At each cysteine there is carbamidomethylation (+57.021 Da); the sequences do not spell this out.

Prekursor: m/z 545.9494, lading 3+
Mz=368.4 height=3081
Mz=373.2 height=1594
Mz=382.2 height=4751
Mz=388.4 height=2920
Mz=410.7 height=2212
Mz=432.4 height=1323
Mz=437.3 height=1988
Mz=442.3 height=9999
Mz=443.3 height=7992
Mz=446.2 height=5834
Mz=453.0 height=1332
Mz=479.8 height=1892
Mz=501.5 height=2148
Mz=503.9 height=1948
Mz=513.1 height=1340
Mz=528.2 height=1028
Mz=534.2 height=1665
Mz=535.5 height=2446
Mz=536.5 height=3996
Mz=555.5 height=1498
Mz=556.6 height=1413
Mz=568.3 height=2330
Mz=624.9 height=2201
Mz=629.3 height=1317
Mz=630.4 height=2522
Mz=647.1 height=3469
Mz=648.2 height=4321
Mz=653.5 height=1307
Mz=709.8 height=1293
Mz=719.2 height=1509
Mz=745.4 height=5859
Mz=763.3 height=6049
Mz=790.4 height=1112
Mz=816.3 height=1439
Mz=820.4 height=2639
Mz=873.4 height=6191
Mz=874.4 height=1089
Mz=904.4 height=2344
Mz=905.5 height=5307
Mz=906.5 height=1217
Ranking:
1. ASAHGEPLGADEIGLAK (99%)
Theoretical neutral mass: 1634.8264 Da | Precursor error: -0.0 ppm | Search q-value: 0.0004 | Protein: Transketolase (tkt, A0A136WCQ8) | Residues the ladder does not order: A1-L8, A16-K17
Fragment ions: 388.4 -> y4, 501.5 -> y5, 630.4 -> y6, 745.4 -> y7, 816.3 -> y8, 873.4 -> y9, 763.3 -> b8, 382.2 -> b8²⁺, 820.4 -> b9, 410.7 -> b9²⁺, 446.2 -> b10²⁺, 503.9 -> b11²⁺, 568.3 -> b12²⁺, 624.9 -> b13²⁺, 653.5 -> b14²⁺, 709.8 -> b15²⁺, 373.2 -> y7²⁺ or b8-H2O²⁺, 437.3 -> y9²⁺ or b10-H2O²⁺, 874.4 -> y9 M+1

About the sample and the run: Species listed for the study: Acetobacterium wieringae and Anaerotignum neopropionicum DSM 3847. The sample: strain: Acetobacterium wieringae strain JM + Anaerotignum neopropionicum DSM 3847; material: cell pellet; treatment: carbon monoxide with 20 mM acetate; medium: basal medium with 1 mM formate, 0.1 g/L yeast extract, 20 mM acetate, CO/N2/CO2 (50:30:20) headspace; time: day 15; extract: SDS lysate, in-gel trypsin digest; fraction: gel slice 1. Protein cleavage by trypsin. MS instrument: LTQ Orbitrap | fragmentation: CID. Fragment m/z values are accurate only to about 0.5.